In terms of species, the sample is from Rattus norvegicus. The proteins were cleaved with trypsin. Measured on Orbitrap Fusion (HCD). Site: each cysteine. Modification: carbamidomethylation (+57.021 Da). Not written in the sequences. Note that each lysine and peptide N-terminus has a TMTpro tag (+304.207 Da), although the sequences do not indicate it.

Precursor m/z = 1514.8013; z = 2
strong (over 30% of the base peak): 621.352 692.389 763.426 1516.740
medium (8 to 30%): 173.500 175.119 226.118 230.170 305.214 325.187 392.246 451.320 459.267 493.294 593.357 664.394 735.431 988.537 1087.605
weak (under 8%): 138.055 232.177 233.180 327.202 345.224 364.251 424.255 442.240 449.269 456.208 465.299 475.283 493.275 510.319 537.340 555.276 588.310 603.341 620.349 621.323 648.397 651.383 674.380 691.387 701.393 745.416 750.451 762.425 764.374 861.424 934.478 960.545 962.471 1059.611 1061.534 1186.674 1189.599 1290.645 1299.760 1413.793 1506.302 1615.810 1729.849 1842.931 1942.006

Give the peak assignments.
ion	m/z
y1	175.119
internal PQ	226.118
cleaved tag	305.214
internal PQV	325.187
internal QVV	327.202
y3	345.224
a1	364.251
b1	392.246
internal PQVV	424.255
y4-NH3	442.240
internal PETQ	456.208
y4	459.267
a2	465.299
b2-H2O	475.283
b2	493.294
internal PQVVL	537.340
internal PETQV	555.276
y5	588.310
a3	593.357
b3-H2O	603.341
b3	621.352
internal PQVVLN	651.383
a4	664.394
b4-H2O	674.380
b4	692.389
y6	701.393
a5	735.431
b5-H2O	745.416
b5	763.426
y7	861.424
a7	960.545
y8	962.471
b7	988.537
a8	1059.611
y9	1061.534
b8	1087.605
b9	1186.674
y10	1189.599
y11	1290.645
b10	1299.760
b11	1413.793
precursor-NH3^2	1506.302
y13	1516.740
y14	1615.810
y15	1729.849
y16	1842.931
y17	1942.006

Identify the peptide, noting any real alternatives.
#1 STQAAPQVVLNVPETQVTCLENGLR (prob. 0.99)

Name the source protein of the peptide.
Mitochondrial-processing peptidase subunit beta (Pmpcb, Q03346), residues 44 to 68.

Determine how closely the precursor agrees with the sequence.
Calculation gives m/z 1514.8065, hence an error of -3.4 ppm.